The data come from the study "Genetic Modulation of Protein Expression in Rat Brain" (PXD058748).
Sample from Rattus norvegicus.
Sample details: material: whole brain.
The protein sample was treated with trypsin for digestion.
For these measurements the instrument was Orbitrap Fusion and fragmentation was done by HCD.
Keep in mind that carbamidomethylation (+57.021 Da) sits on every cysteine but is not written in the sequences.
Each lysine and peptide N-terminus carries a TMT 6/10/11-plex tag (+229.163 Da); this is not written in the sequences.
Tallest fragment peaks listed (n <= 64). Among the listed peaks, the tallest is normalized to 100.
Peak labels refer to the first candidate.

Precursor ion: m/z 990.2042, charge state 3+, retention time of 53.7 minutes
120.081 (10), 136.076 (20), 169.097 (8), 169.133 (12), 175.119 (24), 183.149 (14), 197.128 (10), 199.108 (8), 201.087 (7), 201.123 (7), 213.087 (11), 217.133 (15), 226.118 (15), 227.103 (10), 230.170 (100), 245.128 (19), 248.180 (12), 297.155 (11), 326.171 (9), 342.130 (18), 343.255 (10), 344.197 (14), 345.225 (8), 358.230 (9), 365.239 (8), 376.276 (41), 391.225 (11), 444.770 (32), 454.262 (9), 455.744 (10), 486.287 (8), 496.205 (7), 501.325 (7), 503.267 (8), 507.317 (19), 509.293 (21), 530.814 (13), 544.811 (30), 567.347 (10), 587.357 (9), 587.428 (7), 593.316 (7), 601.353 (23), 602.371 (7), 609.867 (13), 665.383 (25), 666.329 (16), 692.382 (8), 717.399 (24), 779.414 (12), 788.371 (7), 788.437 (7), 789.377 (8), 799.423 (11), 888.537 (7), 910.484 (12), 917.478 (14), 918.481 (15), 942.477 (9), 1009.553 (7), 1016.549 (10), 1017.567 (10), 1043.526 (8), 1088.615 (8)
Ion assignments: 376.28 y1 +K; 507.32 y2 +M; 799.42 y4 +YE; 587.43 b1 +K; 888.54 b3 +WD; 444.77 b3^2+; 509.29 b4^2+ +E; 1088.62 b5 +A; 544.81 b5^2+; 601.35 b6^2+ +L; 665.38 b7^2+ +Q; 342.13 PED internal; 136.08 immonium Y; 230.17 intact tag
Best candidate: KWDEALQLTPEDATLYEMK (firm)
Calculated monoisotopic mass: 2967.5872 Da
Mass error: +1.2 ppm
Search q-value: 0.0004
Order taken from the database: W2-D3, L8-L15, Y16-E17